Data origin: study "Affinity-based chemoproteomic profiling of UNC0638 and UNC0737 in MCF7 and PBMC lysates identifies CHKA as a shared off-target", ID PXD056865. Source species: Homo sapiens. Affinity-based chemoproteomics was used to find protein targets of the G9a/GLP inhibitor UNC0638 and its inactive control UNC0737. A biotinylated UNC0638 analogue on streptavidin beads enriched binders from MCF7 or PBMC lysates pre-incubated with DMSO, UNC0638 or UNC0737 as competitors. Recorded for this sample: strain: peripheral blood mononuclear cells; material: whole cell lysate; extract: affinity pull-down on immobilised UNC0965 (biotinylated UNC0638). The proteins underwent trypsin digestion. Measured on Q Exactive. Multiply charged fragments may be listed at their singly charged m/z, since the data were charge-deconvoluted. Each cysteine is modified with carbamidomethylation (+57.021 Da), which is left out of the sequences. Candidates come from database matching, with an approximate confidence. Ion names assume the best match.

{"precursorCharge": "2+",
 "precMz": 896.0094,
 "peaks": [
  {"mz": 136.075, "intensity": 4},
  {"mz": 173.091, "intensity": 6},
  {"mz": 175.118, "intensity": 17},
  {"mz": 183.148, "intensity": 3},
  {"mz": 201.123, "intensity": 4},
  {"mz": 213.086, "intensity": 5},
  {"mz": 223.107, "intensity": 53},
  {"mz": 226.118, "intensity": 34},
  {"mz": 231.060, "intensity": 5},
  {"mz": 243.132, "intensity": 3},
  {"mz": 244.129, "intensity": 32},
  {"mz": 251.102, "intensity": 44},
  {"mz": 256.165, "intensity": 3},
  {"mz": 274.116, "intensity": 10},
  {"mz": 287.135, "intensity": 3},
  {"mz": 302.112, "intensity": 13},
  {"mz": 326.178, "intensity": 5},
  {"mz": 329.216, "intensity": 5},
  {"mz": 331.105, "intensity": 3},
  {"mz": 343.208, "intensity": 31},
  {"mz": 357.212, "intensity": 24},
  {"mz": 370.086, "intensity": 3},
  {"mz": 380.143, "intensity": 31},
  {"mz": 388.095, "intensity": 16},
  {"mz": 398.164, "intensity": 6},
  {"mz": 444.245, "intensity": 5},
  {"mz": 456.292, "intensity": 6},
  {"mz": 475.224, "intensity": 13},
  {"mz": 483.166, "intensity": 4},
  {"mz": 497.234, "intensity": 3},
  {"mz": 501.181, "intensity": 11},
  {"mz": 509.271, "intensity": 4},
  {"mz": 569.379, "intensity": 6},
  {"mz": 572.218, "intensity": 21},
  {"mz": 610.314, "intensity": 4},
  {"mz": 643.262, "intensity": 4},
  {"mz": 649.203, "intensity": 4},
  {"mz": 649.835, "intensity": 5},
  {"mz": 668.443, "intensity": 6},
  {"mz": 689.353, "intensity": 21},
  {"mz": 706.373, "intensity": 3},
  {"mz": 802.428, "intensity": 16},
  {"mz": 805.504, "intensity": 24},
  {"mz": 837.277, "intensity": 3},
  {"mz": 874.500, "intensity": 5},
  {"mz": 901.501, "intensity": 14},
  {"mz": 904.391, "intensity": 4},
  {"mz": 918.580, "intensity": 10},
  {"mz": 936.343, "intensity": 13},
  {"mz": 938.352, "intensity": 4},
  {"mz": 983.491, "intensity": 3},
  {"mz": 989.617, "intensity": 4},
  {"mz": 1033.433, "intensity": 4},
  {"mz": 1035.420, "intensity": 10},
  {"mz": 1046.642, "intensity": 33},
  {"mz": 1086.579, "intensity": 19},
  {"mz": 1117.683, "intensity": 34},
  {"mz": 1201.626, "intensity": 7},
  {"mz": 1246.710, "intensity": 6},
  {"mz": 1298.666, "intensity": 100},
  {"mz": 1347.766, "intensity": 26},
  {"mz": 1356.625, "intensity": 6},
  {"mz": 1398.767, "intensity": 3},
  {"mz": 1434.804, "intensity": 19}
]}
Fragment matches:
mz,ion
175.118,y1
256.165,b2
329.216,a3
357.212,b3
444.245,b4
569.379,y5
989.617,y9-H2O
1347.766,y12
1434.804,y13
Best hit: (carb)-LVTSGPWLEVPPIALR
Estimated probability: 0.30
Competing matches: something else 0.70